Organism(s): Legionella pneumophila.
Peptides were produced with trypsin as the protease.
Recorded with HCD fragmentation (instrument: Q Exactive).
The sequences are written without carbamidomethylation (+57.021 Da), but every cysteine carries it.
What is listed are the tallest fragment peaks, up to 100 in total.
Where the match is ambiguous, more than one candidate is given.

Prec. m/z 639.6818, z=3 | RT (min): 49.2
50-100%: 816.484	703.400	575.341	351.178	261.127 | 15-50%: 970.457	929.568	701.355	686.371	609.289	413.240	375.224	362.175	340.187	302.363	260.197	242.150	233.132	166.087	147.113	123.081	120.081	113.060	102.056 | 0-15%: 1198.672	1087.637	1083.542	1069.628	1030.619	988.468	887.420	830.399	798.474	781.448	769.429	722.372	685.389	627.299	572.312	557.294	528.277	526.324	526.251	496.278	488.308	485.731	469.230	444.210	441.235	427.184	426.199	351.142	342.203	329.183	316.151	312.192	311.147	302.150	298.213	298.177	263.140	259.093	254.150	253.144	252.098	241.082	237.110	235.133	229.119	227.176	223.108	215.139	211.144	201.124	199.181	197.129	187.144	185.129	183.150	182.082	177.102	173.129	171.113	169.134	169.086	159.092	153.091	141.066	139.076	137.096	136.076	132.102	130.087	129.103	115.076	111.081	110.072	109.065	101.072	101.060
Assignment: M[+15.9949]LTPLEEGTILQSLDLK
Estimated confidence: very high
PTMs: oxidation on M1
Formula: C84H145N19O29S
Error: +3.1 ppm
Intensity explained: 63%
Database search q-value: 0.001
Neutral mass: 1916.024 Da
Assigned peaks:
mz,ion
101.072,imm(Q)
102.056,imm(E)
129.103,y1-H2O
130.087,y1-NH3
147.113,y1
173.129,int. SL-CO
183.150,int. PL-CO
187.144,int. LT-CO
197.129,b2-CH4SO
199.181,int. IL-CO
201.124,int. SL
211.144,int. PL
215.139,int. LT
227.176,int. IL
229.119,int. LD
233.132,a2
241.082,int. EE-H2O
242.150,int. LQ
259.093,int. EE
260.197,y2
261.127,b2
298.177,b3-CH4SO
312.192,int. LTP
316.151,int. SLD
329.183,int. LQS
340.187,int. PLE
342.203,int. LDL
362.175,b3
375.224,y3
441.235,int. TPLE
444.210,int. QSLD
469.230,int. PLEE
488.308,y4
526.251,int. PLEEG
572.312,b5
575.341,y5
627.299,int. PLEEGT
685.389,y6-H2O
686.371,y6-NH3
701.355,b6
703.400,y6
769.429,y14-H2O(2+)
798.474,y7-H2O
816.484,y7
830.399,b7
887.420,b8
929.568,y8
970.457,b9-H2O
988.468,b9
1030.619,y9
1069.628,y10-H2O
1083.542,b10-H2O
1087.637,y10
1198.672,y11-H2O